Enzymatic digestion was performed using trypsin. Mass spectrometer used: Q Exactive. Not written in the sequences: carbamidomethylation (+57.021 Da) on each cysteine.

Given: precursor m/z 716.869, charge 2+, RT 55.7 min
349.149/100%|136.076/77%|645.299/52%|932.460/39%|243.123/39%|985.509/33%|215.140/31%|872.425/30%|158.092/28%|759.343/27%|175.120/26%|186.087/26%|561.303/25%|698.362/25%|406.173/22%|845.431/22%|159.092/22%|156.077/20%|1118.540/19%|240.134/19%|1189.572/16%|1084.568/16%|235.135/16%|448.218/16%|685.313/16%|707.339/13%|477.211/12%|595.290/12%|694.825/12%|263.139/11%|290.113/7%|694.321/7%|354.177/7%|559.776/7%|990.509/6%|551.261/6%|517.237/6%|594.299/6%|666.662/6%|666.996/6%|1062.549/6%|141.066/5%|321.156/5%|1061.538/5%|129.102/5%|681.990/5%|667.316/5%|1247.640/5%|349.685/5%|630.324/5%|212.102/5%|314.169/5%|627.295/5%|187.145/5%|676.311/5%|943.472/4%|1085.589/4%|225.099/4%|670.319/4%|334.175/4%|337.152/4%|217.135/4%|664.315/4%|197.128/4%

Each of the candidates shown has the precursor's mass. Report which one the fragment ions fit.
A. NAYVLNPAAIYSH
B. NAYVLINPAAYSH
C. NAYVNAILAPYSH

B

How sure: near certain
Annotation:
136.08,Imm-Y
156.08,y1
158.09,a2
186.09,b2
212.10,NP internal
225.10,y2-H2O
240.13,PAA internal
263.14,YV internal
321.16,a3
334.18,AYV internal
349.15,b3
354.18,NPAA internal
406.17,y3
448.22,b4
477.21,y4
561.30,b5
627.30,y6-H2O
645.30,y6
759.34,y7
872.43,y8
985.51,y9
1084.57,y10
1247.64,y11